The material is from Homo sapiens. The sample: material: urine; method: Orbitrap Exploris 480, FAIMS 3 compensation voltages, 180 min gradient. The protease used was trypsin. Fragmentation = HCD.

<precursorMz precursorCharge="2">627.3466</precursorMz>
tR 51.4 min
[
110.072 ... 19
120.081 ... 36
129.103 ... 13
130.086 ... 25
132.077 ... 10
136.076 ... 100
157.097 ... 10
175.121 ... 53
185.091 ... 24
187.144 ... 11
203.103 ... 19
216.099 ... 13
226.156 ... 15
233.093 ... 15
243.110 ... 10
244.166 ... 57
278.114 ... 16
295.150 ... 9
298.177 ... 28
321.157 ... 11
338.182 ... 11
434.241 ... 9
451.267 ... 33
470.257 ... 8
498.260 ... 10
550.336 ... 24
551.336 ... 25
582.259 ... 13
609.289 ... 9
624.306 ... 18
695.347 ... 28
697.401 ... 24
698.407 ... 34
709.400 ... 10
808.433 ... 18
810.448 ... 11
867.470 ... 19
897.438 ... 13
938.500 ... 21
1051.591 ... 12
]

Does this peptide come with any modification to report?
Nope.

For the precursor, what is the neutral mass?
The m/z less the proton mass (1.00728), all multiplied by 2, is 1252.679 Da.

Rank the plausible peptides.
TTLAGTHTNIPK
Confidence in the match: 99%

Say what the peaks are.
Imm-H: 110.072
y1-H2O: 129.103
y1-NH3: 130.086
b2-H2O: 185.091
b2: 203.103
y2-H2O: 226.156
y2: 244.166
b3-H2O: 298.177
y8++: 434.241
y6: 709.400
y7: 810.448
y8: 867.470
b9: 897.438
y9: 938.500
y10: 1051.591

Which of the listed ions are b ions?
b2 and b9.

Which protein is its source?
Dipeptidase 1 (DPEP1, P16444), residues 59 to 70.

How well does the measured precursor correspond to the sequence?
The mass error is +0.9 ppm, as the calculated m/z is 627.3461.